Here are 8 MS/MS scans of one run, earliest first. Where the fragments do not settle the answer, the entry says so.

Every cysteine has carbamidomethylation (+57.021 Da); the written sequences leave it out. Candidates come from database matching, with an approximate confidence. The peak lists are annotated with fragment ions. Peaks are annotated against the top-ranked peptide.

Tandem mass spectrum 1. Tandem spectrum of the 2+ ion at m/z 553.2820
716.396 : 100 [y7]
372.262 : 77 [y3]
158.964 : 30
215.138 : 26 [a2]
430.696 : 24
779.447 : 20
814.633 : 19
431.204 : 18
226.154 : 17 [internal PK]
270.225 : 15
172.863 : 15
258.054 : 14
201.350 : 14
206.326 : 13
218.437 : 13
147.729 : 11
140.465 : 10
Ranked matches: {"EIM(+15.99)GATDPKK": "60%"}
Observed mass: 1104.549 Da

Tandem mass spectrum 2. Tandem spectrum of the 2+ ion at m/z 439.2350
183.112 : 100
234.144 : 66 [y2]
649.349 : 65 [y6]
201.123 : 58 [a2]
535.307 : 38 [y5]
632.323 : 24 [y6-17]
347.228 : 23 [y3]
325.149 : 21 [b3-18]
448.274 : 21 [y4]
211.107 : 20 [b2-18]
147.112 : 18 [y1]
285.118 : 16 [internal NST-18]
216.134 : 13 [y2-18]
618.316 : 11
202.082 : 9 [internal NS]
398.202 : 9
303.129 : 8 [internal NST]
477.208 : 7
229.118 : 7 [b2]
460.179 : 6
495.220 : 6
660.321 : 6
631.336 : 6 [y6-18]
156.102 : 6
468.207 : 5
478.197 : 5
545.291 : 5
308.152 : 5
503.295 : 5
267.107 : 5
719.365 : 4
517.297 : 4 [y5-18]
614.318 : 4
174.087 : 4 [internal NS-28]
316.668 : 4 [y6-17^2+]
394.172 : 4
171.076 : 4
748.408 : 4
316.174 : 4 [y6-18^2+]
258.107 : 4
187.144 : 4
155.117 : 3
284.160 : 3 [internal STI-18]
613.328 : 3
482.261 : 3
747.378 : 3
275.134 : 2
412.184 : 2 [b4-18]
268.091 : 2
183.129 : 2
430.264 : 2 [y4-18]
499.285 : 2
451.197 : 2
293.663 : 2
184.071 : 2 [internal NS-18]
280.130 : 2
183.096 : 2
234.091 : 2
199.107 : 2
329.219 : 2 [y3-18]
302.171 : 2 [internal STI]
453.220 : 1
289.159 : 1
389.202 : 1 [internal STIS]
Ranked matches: {"EVNSTISK": "99%"}
Molecular formula: C36H64N10O15
Precursor error: +0.2 ppm
Bond coverage: 6 of 7
Source protein: Putative actin-binding protein (Bd0697, Q6MPZ1)
Protein positions: 89-96
Taxon: Bdellovibrio bacteriovorus
Observed mass: 876.455 Da

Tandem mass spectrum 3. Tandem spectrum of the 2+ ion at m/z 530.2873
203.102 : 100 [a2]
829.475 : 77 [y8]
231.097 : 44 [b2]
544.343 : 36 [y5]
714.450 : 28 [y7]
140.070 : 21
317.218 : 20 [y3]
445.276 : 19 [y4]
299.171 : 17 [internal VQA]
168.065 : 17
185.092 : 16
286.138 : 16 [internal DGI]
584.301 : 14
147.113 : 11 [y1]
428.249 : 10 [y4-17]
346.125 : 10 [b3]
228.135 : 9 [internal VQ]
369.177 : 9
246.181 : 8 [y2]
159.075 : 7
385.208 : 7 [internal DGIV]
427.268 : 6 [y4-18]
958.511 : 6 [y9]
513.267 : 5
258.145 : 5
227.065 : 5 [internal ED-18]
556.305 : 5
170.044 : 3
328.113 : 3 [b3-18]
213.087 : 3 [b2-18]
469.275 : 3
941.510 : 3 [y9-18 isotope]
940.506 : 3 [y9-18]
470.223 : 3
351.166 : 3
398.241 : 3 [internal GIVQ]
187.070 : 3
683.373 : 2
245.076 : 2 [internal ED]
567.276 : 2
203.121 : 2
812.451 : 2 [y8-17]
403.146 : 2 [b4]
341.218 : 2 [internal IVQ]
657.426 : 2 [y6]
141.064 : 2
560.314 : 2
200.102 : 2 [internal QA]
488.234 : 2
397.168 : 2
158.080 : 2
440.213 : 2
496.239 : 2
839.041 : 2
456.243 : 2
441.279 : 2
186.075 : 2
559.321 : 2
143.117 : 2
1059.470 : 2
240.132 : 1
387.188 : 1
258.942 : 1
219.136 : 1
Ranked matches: {"TEDGIVQAVK": "99%"}
Molecular formula: C45H78N12O17
Precursor error: -0.7 ppm
Bond coverage: 9 of 9
Source protein: ABC transporter ATP-binding protein (B9G79_12630, A0A1Z3NA97)
Protein positions: 18-27
Taxon: Bdellovibrio bacteriovorus
Observed mass: 1058.560 Da

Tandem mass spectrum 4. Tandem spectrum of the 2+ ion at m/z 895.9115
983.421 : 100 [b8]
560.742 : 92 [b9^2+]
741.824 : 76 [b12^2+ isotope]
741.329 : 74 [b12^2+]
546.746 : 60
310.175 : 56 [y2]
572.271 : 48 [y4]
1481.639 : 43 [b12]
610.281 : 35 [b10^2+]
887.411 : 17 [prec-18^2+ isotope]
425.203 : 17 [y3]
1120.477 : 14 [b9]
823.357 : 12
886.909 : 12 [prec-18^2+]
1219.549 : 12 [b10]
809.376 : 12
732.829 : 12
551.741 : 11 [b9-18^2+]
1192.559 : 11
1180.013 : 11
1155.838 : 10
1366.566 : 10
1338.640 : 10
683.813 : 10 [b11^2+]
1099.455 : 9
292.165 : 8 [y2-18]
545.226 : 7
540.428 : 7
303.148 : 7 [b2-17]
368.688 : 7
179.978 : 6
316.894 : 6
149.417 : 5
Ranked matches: {"YRQEFSGDHVFDYK": "90%"}
Molecular formula: C82H111N21O25
Precursor error: +1.4 ppm
Bond coverage: 5 of 13
Source protein: Small ribosomal subunit protein bS18 (rpsR, Q6MPB8)
Protein positions: 9-22
Taxon: Bdellovibrio bacteriovorus
Observed mass: 1789.808 Da

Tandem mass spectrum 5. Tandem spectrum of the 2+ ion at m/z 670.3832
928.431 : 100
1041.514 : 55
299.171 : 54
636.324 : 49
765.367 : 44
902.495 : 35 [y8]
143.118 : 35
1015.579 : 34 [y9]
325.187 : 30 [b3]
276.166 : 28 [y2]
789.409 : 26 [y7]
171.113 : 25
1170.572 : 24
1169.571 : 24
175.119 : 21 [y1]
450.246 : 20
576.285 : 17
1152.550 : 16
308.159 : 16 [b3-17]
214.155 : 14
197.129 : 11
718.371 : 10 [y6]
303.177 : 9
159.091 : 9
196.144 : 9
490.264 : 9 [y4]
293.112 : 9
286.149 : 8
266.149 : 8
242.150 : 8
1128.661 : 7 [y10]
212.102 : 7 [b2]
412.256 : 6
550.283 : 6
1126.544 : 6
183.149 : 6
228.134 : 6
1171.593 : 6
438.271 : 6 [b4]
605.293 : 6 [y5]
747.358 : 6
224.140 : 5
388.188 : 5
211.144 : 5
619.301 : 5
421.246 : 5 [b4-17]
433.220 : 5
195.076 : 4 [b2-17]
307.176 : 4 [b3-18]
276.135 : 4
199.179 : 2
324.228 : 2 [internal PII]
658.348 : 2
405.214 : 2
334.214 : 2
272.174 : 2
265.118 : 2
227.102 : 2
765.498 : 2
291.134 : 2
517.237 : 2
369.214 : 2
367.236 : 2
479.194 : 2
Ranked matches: {"NPIILALDVDTR": "99%"}
Molecular formula: C59H102N16O19
Precursor error: +0.8 ppm
Bond coverage: 9 of 11
Observed mass: 1338.752 Da
Probably co-isolated: AVQLYEWFQR (2+, m/z 670.34): b2 171.113, b3 299.171, y2 303.177, b4 412.256, y3 450.246, y4 636.324, y5 765.367, y6 928.431, y7 1041.514, y8 1169.571

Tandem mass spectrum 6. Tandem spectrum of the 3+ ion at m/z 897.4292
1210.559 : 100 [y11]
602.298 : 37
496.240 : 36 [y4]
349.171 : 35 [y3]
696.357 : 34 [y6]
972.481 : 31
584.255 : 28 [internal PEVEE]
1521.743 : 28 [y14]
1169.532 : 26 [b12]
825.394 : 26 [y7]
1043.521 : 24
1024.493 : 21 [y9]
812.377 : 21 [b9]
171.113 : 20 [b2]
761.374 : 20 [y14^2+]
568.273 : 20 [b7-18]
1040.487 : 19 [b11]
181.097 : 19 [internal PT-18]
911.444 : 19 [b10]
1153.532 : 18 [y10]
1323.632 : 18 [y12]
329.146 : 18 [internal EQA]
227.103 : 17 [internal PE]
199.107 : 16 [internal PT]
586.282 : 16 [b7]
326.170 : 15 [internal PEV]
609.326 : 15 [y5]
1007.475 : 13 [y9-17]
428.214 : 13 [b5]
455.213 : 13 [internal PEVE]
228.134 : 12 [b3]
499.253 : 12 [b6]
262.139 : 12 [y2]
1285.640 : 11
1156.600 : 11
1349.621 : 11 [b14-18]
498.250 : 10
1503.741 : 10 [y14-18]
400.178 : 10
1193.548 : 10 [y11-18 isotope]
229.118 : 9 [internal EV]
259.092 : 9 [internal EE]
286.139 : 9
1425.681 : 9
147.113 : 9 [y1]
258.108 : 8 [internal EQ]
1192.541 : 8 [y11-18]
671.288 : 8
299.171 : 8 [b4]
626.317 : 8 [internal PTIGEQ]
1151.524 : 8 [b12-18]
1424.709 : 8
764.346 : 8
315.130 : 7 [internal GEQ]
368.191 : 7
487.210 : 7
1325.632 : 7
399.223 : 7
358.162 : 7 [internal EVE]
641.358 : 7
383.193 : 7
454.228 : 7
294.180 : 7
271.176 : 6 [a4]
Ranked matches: {"VAGAEASPEVEEPTIGEQAESLFSDK": "99%"}
Molecular formula: C115H180N28O46
Precursor error: +1.9 ppm
Bond coverage: 21 of 25
Source protein: Outer membrane protein beta-barrel domain-containing protein (Bd0101, Q6MRH9)
Protein positions: 115-140
Taxon: Bdellovibrio bacteriovorus
Observed mass: 2689.266 Da

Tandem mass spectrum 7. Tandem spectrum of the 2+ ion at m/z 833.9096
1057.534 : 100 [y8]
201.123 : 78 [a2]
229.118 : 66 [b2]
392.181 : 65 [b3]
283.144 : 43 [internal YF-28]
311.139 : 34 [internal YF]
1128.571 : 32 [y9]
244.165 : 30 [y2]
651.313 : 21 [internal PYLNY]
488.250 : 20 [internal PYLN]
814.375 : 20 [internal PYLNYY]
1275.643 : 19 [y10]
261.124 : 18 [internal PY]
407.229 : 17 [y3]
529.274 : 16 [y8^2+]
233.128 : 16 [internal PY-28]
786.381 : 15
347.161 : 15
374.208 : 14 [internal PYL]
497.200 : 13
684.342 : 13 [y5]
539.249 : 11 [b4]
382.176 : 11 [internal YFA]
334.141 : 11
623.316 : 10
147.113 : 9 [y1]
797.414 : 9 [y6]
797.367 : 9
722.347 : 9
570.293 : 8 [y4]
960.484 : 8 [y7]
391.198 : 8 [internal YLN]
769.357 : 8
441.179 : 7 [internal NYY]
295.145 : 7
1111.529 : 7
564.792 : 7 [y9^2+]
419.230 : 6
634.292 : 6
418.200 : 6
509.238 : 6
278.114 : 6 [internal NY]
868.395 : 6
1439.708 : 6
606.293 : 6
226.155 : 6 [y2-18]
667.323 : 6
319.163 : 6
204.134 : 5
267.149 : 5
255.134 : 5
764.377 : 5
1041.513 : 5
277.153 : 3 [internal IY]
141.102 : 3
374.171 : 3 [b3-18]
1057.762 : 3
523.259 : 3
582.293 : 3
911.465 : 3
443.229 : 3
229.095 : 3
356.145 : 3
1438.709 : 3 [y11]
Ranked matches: {"DIYFAPYLNYYPK": "99%"}
Molecular formula: C84H111N15O21
Precursor error: -1.9 ppm
Bond coverage: 11 of 12
Source protein: DUF3570 domain-containing protein (B9G79_15170, A0A1Z3NBI3)
Protein positions: 301-313
Taxon: Bdellovibrio bacteriovorus
Observed mass: 1665.805 Da

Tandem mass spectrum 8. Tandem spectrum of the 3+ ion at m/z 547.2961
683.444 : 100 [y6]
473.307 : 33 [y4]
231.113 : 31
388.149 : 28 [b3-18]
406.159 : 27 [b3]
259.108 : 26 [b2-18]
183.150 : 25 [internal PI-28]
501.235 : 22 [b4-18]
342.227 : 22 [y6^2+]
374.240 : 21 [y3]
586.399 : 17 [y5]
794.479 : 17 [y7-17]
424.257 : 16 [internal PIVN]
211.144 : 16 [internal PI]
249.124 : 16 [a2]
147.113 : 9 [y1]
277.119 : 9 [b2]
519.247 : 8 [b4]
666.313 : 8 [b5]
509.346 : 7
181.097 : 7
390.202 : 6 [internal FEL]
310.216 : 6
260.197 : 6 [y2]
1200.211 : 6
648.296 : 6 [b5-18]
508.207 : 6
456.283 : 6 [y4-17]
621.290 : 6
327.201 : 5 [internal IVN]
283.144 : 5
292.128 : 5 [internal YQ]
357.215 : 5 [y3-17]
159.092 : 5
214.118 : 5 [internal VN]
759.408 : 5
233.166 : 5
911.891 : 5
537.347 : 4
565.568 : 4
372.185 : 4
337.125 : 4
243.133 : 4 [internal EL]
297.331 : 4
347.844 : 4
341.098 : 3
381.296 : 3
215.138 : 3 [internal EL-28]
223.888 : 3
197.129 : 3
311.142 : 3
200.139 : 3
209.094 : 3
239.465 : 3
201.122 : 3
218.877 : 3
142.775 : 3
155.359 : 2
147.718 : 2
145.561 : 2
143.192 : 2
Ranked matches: {"EFELFYQPIVNLK": "99%"}
Molecular formula: C80H118N16O21
Precursor error: +0.4 ppm
Bond coverage: 10 of 12
Observed mass: 1638.866 Da

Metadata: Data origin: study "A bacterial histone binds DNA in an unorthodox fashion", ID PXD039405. Conditions of this sample: organism: Bdellovibrio bacteriovorus; material: cells; extract: whole cell extract; method: Q Exactive, HCD, 120 min gradient. The peptides come from proteins digested with trypsin. Fragmentation: HCD.